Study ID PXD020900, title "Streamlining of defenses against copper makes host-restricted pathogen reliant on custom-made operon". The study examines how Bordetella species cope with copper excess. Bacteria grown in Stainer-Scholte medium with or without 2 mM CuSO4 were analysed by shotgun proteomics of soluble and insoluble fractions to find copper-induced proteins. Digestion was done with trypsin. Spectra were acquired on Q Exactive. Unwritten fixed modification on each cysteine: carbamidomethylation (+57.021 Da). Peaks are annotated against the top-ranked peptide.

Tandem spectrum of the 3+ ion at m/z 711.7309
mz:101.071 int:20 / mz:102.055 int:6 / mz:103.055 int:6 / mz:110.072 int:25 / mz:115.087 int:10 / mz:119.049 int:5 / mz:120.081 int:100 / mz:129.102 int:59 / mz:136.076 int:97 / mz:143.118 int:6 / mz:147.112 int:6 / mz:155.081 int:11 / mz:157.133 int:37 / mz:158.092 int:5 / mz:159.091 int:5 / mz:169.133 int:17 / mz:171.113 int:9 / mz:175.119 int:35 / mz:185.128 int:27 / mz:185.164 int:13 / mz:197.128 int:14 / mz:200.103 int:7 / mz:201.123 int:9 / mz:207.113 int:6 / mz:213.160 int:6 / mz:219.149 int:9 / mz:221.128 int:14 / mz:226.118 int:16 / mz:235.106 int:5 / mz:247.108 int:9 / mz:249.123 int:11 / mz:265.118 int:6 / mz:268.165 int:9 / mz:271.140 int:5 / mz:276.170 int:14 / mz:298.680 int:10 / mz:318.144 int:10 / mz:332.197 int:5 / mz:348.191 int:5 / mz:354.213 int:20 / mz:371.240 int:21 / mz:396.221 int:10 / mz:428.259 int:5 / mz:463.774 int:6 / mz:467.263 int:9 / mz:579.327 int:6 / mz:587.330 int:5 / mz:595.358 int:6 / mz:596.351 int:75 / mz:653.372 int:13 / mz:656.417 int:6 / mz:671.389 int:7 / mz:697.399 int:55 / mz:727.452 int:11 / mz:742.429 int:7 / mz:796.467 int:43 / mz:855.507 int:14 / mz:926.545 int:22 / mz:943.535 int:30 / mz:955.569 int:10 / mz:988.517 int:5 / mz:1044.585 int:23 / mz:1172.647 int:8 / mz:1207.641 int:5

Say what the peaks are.
175.119  y1
371.240  y3
596.351  y5
298.680  y5(2+)
697.399  y6
796.467  y7
943.535  y8
1044.585  y9
1207.641  y10
185.128  b2
332.197  b3
656.417  b6
727.452  b7
855.507  b8
428.259  b8(2+)
926.545  b9
463.774  b9(2+)
158.092  y1-17
354.213  y3-17
579.327  y5-17
1172.647  b11-18
157.133  a2
143.118  VA-28 internal
169.133  PV-28 internal
171.113  VA internal
197.128  PV internal
200.103  AQ internal
201.123  VT internal
207.113  AY-28 internal
221.128  TF-28 internal
226.118  PQ internal
235.106  AY internal
247.108  YT-18 internal
249.123  TF internal
265.118  YT internal
268.165  PVA internal
271.140  AQA internal
276.170  FK internal
348.191  TFV internal
396.221  PVAQ internal
467.263  PVAQA internal
101.071  immonium Q
120.081  immonium F
136.076  immonium Y

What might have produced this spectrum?
ALFKPVAQAYTFVTPQPVR
Assignment confidence: confident

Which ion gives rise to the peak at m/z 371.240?
For m/z 371.240, the assignment is y3: the last 3 residues (PVR), charge 1+.